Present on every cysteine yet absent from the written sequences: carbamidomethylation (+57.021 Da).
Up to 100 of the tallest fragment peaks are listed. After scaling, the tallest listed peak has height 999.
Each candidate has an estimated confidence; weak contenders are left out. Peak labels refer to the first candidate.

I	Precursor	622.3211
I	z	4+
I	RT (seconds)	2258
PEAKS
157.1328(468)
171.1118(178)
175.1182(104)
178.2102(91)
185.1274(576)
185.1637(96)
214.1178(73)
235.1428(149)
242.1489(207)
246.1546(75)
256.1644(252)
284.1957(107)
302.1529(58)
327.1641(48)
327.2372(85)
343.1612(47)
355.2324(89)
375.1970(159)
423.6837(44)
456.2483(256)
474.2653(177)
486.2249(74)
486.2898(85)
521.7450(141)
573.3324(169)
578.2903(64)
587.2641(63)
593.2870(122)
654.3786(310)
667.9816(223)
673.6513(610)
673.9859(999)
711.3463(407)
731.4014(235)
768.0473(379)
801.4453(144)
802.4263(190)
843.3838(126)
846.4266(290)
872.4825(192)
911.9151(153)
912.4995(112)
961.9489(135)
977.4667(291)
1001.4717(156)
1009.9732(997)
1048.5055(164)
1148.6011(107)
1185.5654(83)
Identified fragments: y1 at 175.12, y3 at 375.20, y4 at 474.27, y5 at 573.33, y7 at 731.40, y8 at 846.43, y9 at 977.47, y10 at 1048.51, y11 at 1185.57, y11++ at 593.29, y15++ at 843.38, y16++ at 911.92, y18++ at 1009.97, y18+++ at 673.65, y19+++ at 711.35, y21+++ at 768.05, b2 at 185.13, b3 at 256.16, b4 at 355.23, a2 at 157.13, a4 at 327.24, internal AV at 171.11, internal AAV at 242.15, internal AVL at 284.20, y18+++ isotope at 673.99
Best candidate: LAAVLPVHTHFDHAMDSAVVAER [99%]
Modified residues: none
Theoretical neutral mass: 2485.2536 Da
Mass error: +0.7 ppm
Intensity explained: 72%
Cleavages seen: 15 of 22
Order not fixed by the main ion series: L1-A2, P6-V7, T9-D12, S17-A18, A21-E22

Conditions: Sample from Mycolicibacterium smegmatis. Sample conditions: material: cells; genotype: wild type (untagged); time: stationary phase (24 h); medium: Middlebrook 7H9 with 0.2% glycerol and 0.05% Tween 80; extract: anti-FLAG immunoprecipitation eluate. The proteins underwent trypsin digestion. Data were collected with HCD fragmentation on Orbitrap Fusion Lumos.